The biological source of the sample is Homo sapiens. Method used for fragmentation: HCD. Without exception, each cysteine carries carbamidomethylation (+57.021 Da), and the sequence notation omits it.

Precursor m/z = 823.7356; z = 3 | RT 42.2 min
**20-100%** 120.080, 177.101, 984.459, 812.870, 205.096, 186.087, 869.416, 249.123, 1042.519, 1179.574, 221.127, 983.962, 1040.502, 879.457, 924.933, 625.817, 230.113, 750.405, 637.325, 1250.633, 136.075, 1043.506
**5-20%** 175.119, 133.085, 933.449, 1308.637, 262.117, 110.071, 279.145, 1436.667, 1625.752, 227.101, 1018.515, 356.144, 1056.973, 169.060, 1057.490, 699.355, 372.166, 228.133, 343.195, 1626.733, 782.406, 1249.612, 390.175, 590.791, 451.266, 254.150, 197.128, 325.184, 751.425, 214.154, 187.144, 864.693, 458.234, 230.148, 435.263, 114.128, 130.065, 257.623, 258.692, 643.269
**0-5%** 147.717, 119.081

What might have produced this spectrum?
GFGQLTQLGMEQHYELGEYIR
Estimated probability: 99%
Other possibilities: nothing close

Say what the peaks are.
imm. H (110.071) | imm. F (120.080) | imm. Y (136.075) | y1 (175.119) | a2 (177.101) | GQ internal (186.087) | b2 (205.096) | TQ internal (230.113) | b3 (262.117) | QLT-H2O internal (325.184) | QLT internal (343.195) | b4-H2O (372.166) | b4 (390.175) | y3 (451.266) | y5 (637.325) | y6 (750.405) | y13 2+ (812.870) | y14 2+ (869.416) | y7 (879.457) | y15-NH3 2+ (924.933) | y15 2+ (933.449) | y16 2+ (983.962) | y16 2+ iso1 (984.459) | y17 2+ (1040.502) | y8 (1042.519) | y9 (1179.574) | y11 (1436.667)

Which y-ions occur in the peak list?
y1, y3, y5, y6, y7, y8, y9, y11, y13, y14, y15, y16 and y17.

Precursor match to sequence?
theoretical_mz=823.7338; error=+2.2 ppm.

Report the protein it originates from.
Prostatic acid phosphatase (ACP3, P15309), residues 66 to 86.

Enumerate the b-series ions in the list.
b2, b3 and b4.